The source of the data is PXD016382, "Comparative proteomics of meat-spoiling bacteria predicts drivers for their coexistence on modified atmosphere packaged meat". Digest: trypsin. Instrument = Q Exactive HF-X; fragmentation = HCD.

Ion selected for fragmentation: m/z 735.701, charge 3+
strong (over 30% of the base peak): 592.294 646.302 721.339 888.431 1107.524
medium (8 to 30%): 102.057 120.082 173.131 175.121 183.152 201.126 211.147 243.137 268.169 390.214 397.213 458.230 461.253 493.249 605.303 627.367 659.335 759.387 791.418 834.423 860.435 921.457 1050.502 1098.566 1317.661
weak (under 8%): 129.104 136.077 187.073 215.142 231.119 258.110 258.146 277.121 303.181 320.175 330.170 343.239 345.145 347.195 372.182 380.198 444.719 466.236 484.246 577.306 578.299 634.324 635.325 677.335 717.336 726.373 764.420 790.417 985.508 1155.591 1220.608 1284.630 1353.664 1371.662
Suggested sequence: RYPNDIEPLGESLEMASQR
Confidence in the match: firm
Chemical formula: C93H149N27O33S
Taxon: Leuconostoc gelidum
Observed mass: 2204.081 Da
Stretches of unproven order: R1-Y2, P3-D5
Identified fragments:
mz,ion
102.057,immonium E
136.077,immonium Y
173.131,SL-CO internal
175.121,y1
183.152,PL-CO internal
187.073,GE internal
201.126,SL internal
211.147,PL internal
215.142,IE-CO internal
243.137,IE internal
268.169,PLG internal
303.181,y2
320.175,b2
330.170,ESL internal
380.198,b6²⁺
390.214,y3
397.213,EPLG internal
444.719,b7²⁺
461.253,y4
484.246,b8-H2O²⁺
493.249,b8²⁺
578.299,b10²⁺
592.294,y5
646.302,b5
659.335,y12²⁺
677.335,b12-H2O²⁺
721.339,y6
759.387,b6
834.423,y7
860.435,a7
888.431,b7
921.457,y8
1050.502,y9
1098.566,b9
1107.524,y10
1155.591,b10
1220.608,y11
1284.630,b11
1317.661,y12
1353.664,b12-H2O
1371.662,b12